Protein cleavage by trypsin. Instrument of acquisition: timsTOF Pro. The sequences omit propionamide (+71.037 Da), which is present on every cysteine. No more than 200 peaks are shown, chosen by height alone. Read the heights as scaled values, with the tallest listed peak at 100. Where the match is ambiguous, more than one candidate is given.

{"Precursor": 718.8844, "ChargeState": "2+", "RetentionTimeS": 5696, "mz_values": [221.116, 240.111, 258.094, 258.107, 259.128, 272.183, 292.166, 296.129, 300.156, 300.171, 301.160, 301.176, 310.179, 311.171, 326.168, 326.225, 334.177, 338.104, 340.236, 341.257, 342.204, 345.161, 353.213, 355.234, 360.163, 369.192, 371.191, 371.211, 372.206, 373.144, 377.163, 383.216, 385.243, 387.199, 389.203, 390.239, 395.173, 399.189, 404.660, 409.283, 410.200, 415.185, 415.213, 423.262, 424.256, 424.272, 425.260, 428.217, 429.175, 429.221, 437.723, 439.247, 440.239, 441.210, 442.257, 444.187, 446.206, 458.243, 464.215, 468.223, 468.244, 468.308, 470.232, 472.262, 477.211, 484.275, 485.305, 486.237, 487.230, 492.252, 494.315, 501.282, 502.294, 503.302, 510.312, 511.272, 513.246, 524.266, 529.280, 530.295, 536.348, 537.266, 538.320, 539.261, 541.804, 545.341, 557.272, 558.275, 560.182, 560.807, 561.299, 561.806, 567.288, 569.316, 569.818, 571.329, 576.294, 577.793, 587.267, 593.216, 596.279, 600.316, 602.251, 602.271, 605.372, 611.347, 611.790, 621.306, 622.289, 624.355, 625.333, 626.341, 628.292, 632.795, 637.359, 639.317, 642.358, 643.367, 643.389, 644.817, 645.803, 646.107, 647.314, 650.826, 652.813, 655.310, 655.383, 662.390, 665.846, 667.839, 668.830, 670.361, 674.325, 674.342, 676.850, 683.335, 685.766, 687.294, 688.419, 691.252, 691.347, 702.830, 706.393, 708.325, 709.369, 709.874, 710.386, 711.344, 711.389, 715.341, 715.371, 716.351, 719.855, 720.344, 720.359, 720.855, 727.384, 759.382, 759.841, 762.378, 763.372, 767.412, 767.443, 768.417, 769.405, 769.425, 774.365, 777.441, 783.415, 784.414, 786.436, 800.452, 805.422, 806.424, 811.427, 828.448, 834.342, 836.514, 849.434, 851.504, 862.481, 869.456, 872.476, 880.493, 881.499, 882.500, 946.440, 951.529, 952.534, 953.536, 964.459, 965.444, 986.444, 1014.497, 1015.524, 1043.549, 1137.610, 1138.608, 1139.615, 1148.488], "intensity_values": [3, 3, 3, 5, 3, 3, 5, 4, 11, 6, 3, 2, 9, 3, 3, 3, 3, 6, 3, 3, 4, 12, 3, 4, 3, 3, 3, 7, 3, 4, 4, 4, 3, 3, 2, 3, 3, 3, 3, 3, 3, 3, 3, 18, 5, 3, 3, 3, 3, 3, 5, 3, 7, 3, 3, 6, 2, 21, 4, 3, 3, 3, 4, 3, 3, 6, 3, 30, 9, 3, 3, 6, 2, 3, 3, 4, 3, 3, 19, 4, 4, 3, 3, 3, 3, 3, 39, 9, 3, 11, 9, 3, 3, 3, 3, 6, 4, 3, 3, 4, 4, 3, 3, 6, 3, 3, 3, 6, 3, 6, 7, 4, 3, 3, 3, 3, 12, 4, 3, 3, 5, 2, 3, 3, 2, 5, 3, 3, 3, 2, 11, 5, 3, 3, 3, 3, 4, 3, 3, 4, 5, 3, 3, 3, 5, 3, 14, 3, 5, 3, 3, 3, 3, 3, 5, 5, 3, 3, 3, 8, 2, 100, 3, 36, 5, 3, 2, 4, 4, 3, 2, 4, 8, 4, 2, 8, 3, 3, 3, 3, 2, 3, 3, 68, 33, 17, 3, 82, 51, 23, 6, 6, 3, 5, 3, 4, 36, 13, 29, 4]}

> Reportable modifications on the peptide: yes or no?
No, none.

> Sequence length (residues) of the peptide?
Peptide length = 12 residues.

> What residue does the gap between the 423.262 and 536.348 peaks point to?
The two peaks differ by 113.086; this matches leucine or isoleucine (L/I), residue mass 113.084.

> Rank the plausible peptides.
ADIWALGCLLYK, confident, 99%

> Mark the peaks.
y2+	310.179
y3+	423.262
y4+	536.348
y5+	710.386
y6+	767.412
y7+	880.493
y8+	951.529
y9+	1137.610
y9++	569.316
b3+	300.156
b4+	486.237
b5+	557.272
b6+	670.361
b7+	727.384
b9+	1014.497
y2-H2O+	292.166
y9-NH3++	560.807
b4-H2O+	468.223
b5-H2O+	539.261
b7-H2O+	709.369
a4+	458.243
a5+	529.280
a6+	642.358
int. IW	300.171
int. LGC	345.161
int. IWA	371.211
int. LLY	390.239
b3+ M+1	301.160
int. IW M+1	301.176
b5+ M+1	558.275
y9++ M+1	569.818
a6+ M+1	643.367
y5+ M+1	711.389
y6+ M+1	768.417
y6+ M+2	769.425
y7+ M+1	881.499
y7+ M+2	882.500
y8+ M+1	952.534
y8+ M+2	953.536
y9+ M+1	1138.608